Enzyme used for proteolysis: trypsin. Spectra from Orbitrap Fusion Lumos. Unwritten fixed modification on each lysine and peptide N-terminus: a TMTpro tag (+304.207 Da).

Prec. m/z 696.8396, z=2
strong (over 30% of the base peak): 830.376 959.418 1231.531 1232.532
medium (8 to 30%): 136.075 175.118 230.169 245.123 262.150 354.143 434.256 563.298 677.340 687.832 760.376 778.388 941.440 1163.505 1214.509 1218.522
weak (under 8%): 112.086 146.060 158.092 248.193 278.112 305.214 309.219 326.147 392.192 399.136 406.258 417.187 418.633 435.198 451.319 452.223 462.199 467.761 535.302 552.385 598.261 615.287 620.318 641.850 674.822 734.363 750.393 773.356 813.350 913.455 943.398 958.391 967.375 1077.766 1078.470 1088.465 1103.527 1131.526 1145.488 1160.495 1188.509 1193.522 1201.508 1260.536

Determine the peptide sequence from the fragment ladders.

From precursor m/z 696.8396 and charge 2+, the neutral mass comes to 1391.665 Da.

y ions: C-terminus first, starting mass water plus a proton (19.018):
y1 175.118: +156.100 = R
y2 262.150: +87.032 = S
y3 452.223: +190.073 = W(+3.99)
y4 615.287: +163.064 = Y
y6 773.356: +158.069 = perhaps A + S, or G + T (order unknown)
y7 830.376: +57.020 = G
y8 959.418: +129.042 = E
Gap from the last y ion to MH+: 433.25 = E with the terminal +304.21

The b ladder begins at 1.007 (a proton) and is read from the N-terminus:
b1 434.256: +433.249 = E with the terminal +304.21
b2 563.298: +129.042 = E
b3 620.318: +57.020 = G
b4 677.340: +57.022 = G
b5 778.388: +101.048 = T
b(n) 1131.526: +353.138 = a gap (residues unknown)
Delta (MH+ - H2O - last b): 243.14 = perhaps R + S (order unknown)

The assignment is EEGGTYW[+3.9949]SR, and calculation gives its mass as 1391.664 Da.

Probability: 90%
Annotated peaks: y7 (830.376) | y8 (959.418) | b5 (778.388) | y1 (175.118) | imm Y (136.075) | y2 (262.150) | b1 (434.256) | b2 (563.298) | int. YW[+3.9949] (354.143) | y2-NH3 (245.123) | prec-H2O++ (687.832) | b4 (677.340) | b5-H2O (760.376) | a5 (750.393) | y6 (773.356) | a7 (1103.527) | y3 (452.223) | y3-NH3 (435.198) | y1-NH3 (158.092) | y4 (615.287) | tag ion (305.214) | a1 (406.258) | b3 (620.318) | a2 (535.302) | int. YW[+3.9949]-CO (326.147) | y4-NH3 (598.261) | int. W[+3.9949]S (278.112) | imm R-NH3 (112.086) | y7-NH3 (813.350) | b7 (1131.526)